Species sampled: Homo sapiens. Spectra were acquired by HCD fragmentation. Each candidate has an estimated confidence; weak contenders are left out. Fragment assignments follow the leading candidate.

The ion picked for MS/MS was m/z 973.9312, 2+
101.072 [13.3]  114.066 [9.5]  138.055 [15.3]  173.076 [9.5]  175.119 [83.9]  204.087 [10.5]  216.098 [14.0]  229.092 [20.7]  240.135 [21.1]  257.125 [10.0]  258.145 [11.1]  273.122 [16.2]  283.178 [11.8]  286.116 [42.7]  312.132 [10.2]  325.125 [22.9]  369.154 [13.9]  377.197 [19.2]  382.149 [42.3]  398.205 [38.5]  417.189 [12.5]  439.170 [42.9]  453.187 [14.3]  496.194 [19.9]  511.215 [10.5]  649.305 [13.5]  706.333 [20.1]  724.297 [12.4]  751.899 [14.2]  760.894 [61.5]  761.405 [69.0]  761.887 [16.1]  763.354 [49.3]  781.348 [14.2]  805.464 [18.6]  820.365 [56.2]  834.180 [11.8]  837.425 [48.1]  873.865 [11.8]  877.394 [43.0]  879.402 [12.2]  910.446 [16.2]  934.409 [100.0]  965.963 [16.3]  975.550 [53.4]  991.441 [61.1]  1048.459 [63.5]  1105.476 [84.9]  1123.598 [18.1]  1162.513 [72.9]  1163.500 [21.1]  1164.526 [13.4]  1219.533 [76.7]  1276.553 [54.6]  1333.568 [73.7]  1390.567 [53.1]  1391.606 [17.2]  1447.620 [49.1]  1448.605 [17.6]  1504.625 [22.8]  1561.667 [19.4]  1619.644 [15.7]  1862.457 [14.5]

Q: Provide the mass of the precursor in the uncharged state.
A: 1945.848 Da. Working: subtract the proton mass 1.00728 from the m/z, then multiply by 2.

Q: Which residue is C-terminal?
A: R = arginine.

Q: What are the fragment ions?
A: y1 175.12; int SGA 216.10; int GGGG 229.09; b3-H2O 240.14; b3 258.15; y3 377.20; y7 649.31; y8 706.33; y21++ 724.30; y9 763.35; y10 820.37; y26++ 873.87; y11 877.39; y12 934.41; y13 991.44; y14 1048.46; y15 1105.48; y16 1162.51; y17 1219.53; y18 1276.55; y19 1333.57; y20 1390.57; y21 1447.62; y22 1504.63; y23 1561.67

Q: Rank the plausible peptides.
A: ISGAGGGGGGGGGGGGGGGGGGGGTAMR 0.99

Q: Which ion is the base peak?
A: The ion at m/z 934.409 is y12, corresponding to the last 12 residues (GGGGGGGGTAMR), charge 1+.